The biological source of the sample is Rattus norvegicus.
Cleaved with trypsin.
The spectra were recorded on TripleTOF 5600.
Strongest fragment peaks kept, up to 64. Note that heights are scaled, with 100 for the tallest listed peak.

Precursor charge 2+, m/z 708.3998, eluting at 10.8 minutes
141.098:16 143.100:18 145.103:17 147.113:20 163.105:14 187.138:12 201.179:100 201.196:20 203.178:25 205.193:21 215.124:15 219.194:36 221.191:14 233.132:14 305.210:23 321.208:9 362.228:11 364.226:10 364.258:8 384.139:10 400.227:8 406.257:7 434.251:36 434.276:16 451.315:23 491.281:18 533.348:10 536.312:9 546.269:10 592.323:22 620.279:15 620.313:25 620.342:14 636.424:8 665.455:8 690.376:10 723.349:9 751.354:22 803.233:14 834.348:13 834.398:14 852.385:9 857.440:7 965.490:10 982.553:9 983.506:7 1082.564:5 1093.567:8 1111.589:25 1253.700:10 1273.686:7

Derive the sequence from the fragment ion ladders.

Precursor at m/z 708.3998 and 2+, hence neutral mass 1414.785 Da.

With water plus a proton (19.018) as the starting point, the y ladder from the C-terminus reads:
y1 451.315: +432.297 = K(+304.21)
y3 665.455: +214.140 = possibly L/I + T
y(n) 982.553: +317.098 = a gap (residues unknown)
MH+ exceeds the last y ion by 433.24, corresponding to E with the terminal +304.21

b series | from N-terminus | start H+ (1.007):
b1 434.251: +433.244 = E with the terminal +304.21
b2 491.281: +57.030 = G
b3 620.313: +129.032 = E
b4 751.354: +131.041 = M
b6 965.490: +214.136 = possibly L/I + T
From the final b ion to the whole peptide (MH+ minus water): 432.29 = K(+304.21)

That gives [+304.2054]-EGEM(214.136 Da)K[+304.2054]; these steps do not settle the rest.

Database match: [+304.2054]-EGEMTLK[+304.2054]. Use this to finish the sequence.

214.136 = TL (calculated 214.132)
Calculated mass 1414.795 Da; observed 1414.785 Da.

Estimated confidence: good
Assigned peaks: whole tag at 305.210, a1 at 406.257, b1 at 434.251, y1 at 451.315, b2 at 491.281, a3 at 592.323, b3 at 620.313, y3 at 665.455, b4 at 751.354, b5-H2O at 834.398, b6 at 965.490, y6 at 982.553